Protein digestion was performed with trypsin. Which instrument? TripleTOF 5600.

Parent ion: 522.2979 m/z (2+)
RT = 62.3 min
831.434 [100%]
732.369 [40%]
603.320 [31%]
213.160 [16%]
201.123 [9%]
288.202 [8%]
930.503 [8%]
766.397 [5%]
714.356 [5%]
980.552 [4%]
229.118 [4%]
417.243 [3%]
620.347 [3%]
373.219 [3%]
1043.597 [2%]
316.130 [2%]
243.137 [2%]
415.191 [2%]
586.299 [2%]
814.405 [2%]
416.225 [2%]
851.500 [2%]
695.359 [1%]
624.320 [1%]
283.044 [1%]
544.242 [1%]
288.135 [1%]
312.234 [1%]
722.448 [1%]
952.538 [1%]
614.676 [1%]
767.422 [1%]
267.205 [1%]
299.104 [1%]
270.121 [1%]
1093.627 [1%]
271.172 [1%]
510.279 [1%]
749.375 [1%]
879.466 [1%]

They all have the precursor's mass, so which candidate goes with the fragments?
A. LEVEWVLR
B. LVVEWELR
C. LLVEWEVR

B

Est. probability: 0.99
Peak labels: [(201.123, "internal VE-CO"), (213.160, "b2"), (229.118, "internal VE"), (271.172, "y2-NH3"), (288.135, "internal EW-CO"), (288.202, "y2"), (312.234, "b3"), (316.130, "internal EW"), (416.225, "y6++"), (417.243, "y3"), (544.242, "internal VEWE"), (586.299, "y4-NH3"), (603.320, "y4"), (714.356, "y5-H2O"), (732.369, "y5"), (814.405, "y6-NH3"), (831.434, "y6"), (930.503, "y7")]